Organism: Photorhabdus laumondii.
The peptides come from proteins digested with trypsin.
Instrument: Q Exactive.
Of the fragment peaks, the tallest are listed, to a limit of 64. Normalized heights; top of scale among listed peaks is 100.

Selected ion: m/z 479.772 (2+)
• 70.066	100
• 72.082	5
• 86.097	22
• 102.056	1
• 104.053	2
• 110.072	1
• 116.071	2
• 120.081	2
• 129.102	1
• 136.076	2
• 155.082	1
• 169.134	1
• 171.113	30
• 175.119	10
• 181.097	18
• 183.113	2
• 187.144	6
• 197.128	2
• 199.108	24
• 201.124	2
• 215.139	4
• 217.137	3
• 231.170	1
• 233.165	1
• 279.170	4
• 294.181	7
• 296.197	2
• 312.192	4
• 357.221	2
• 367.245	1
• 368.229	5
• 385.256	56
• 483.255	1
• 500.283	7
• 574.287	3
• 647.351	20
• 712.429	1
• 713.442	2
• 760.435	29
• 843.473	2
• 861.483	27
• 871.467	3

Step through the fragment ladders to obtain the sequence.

Taking the precursor at m/z 479.772 with its charge of 2+, we get a neutral mass of 957.529 Da.

Reading the y ions from the C-terminus, with water plus a proton (19.018) as the start:
y1 175.119: +156.101 = R
y3 385.256: +210.137 = a gap consistent with L/I + P
y4 500.283: +115.027 = D
y5 647.351: +147.068 = F
y6 760.435: +113.084 = L/I
y7 861.483: +101.048 = T
Taking the last y ion from MH+ leaves 97.05 = P

b ions, from the N-terminus, starting at a proton (1.007):
b2 199.108: +198.101 = a gap consistent with P + T
b3 312.192: +113.084 = L/I
b5 574.287: +262.095 = a gap consistent with D + F, or M + M
(MH+ - H2O) less the final b ion: 366.24 = residues left unassigned

Result: PTLFD[gap 210.137]R, incomplete where a mass is shown. L is written for L/I.

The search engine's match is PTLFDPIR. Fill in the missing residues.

- PI: calculated 210.137, observed 210.137
Whole peptide: calculated 957.528 Da, measured 957.529.

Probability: 99%
Peak annotations:
175.119 → y1
385.256 → y3
500.283 → y4
647.351 → y5
760.435 → y6
861.483 → y7
199.108 → b2
312.192 → b3
574.287 → b5
367.245 → y3-18
368.229 → y3-17
483.255 → y4-17
843.473 → y7-18
181.097 → b2-18
294.181 → b3-18
171.113 → a2
187.144 → internal-TL-28
197.128 → internal-TL-18
215.139 → internal-TL
70.066 → immonium P
86.097 → immonium L/I
120.081 → immonium F